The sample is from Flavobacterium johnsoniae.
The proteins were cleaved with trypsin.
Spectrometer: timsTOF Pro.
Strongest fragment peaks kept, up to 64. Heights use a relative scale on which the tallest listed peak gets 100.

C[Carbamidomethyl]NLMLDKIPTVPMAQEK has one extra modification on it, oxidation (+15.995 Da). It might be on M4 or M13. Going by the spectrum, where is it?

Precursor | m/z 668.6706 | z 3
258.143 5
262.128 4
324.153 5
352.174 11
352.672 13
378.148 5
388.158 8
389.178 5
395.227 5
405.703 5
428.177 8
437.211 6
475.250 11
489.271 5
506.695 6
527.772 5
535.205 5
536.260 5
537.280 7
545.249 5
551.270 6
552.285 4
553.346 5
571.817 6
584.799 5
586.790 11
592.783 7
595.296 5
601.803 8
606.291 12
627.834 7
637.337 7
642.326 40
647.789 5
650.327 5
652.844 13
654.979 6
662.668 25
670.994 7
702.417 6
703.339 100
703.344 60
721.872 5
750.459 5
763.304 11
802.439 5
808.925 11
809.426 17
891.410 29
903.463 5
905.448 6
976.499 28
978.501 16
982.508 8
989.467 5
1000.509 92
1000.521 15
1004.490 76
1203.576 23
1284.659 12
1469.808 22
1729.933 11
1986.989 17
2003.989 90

It is M4, and not M13, that fits y6 at 703.344, y9 at 1000.509 and b8 at 1004.490. The answer is M4, corresponding to C[Carbamidomethyl]NLM[Oxidation]LDKIPTVPMAQEK.

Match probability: 99%
Explained peaks: 475.250 -> y4 | 606.291 -> y5 | 703.344 -> y6 | 352.174 -> y6++ | 903.463 -> y8 | 1000.509 -> y9 | 1469.808 -> y13 | 808.925 -> y14++ | 1729.933 -> y15 | 388.158 -> b3 | 535.205 -> b4 | 763.304 -> b6 | 891.410 -> b7 | 1004.490 -> b8 | 551.270 -> b9++ | 601.803 -> b10++ | 258.143 -> y2-H2O | 982.508 -> y9-H2O | 592.783 -> b10-H2O++ | 642.326 -> b11-H2O++ | 976.499 -> a8 | 662.668 -> prec-H2O+++ | 2003.989 -> prec | 395.227 -> int PTVP | 809.426 -> y14++ isotope